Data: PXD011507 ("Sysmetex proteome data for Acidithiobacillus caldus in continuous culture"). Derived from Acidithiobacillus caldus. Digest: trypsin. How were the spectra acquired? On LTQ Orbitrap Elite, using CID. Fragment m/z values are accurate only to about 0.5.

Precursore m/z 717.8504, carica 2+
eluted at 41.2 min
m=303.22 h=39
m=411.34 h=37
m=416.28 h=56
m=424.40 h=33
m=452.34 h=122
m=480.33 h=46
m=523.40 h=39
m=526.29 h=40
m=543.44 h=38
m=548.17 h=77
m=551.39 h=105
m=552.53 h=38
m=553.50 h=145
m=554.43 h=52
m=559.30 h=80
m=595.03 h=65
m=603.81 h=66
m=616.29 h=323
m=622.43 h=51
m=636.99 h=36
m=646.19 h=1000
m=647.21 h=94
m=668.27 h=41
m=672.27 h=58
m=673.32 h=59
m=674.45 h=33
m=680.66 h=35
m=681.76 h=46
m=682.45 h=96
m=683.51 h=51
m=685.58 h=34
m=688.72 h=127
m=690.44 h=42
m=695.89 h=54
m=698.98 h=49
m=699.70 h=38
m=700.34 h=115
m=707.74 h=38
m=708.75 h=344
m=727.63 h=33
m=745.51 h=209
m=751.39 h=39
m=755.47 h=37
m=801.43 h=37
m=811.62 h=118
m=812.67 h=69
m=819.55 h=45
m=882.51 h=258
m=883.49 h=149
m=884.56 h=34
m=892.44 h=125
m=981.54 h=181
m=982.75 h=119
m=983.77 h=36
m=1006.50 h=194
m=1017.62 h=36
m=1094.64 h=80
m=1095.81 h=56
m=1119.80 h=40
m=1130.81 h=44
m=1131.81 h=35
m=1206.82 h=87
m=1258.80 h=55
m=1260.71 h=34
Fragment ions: y5+ = 559.30; y6+ = 616.29; y7+ = 745.51; y8+ = 892.44; y9+ = 1006.50; y11++ = 603.81; b5+ = 543.44; b6+ = 690.44; b7+ = 819.55; b12+ = 1260.71; y10-H2O++ = 551.39; b4-H2O+ = 411.34; b5-NH3+ = 526.29; b6-H2O+ = 672.27; b6-NH3+ = 673.32; b7-H2O+ = 801.43; prec-H2O++ = 708.75; b6-NH3+ M+1 = 674.45
Top candidate: VESINFEGPDATR
Reliability: secure
Other possibilities: -
PTMs: none; Chemical formula: C61H95N17O23; Calculated mass: 1433.6787 Da; Share of listed intensity explained: 31%; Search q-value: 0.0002; Taxon: Acidithiobacillus caldus